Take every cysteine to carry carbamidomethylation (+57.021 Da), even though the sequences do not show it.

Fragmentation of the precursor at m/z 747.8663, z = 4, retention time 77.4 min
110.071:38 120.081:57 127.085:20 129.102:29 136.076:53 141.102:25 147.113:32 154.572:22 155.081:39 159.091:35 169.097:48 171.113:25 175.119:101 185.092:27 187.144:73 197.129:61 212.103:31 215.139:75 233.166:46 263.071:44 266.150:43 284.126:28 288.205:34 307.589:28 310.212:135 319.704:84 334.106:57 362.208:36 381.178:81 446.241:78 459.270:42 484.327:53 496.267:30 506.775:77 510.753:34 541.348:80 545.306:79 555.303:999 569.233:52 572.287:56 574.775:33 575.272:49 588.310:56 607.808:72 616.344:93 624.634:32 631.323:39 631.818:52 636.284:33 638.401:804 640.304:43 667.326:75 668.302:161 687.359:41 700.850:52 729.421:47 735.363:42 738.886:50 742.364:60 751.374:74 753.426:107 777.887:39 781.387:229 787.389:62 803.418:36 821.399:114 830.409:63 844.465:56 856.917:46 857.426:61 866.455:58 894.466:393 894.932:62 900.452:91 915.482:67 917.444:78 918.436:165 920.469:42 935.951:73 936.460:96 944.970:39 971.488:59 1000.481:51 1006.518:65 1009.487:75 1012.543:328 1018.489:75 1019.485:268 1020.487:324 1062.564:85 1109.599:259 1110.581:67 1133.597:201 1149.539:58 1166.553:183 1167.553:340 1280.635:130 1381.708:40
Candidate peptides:
- GPWSHAVTVAHAWTASAGTEAM[Oxidation]DPGPVIR 0.99
Modified residues: oxidation on M22
Molecular formula: C132H198N38O40S
Calculated monoisotopic mass: 2987.4348 Da
Error: +0.4 ppm
Bonds covered: 18 of 28
Neutral mass: 2987.436 Da
Fragment ions:
mz,ion
175.119,y1+
288.205,y2+
484.327,y4+
541.348,y5+
638.401,y6+
319.704,y6++
753.426,y7+
900.452,y8+
971.488,y9+
155.081,b2+
636.284,b6+
735.363,b7+
1006.518,b10+
572.287,b11++
607.808,b12++
700.850,b13++
751.374,b14++
830.409,b16++
944.970,b19++
1009.487,b20++
1018.489,y20-H2O++
742.364,b14-H2O++
777.887,b15-H2O++
821.399,b16-H2O++
856.917,b17-H2O++
935.951,b19-H2O++
1000.481,b20-H2O++
127.085,a2+
310.212,int(PVI)
334.106,int(AM[Oxidation]D)
110.071,imm H
159.091,imm W
857.426,b17-H2O++ iso1
936.460,b19-H2O++ iso1
Likely interfering peptide: DTNTHVILPAAPPADLAVSPSR [z=3] - y4+ 446.241, y5+ 545.306, b5+ 569.233, y6+ 616.344, b6+ 668.302, b7+ 781.387, b8+ 894.466, y10+ 1012.543, b10+ 1062.564, y11+ 1109.599, b11+ 1133.597

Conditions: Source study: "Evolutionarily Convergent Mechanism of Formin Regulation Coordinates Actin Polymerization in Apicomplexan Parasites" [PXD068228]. Source organism: Toxoplasma gondii ME49. Experimental condition: strain: ME49; extract: in-gel tryptic digest. The digest was prepared with trypsin. Measurements were performed with Orbitrap Eclipse as the instrument.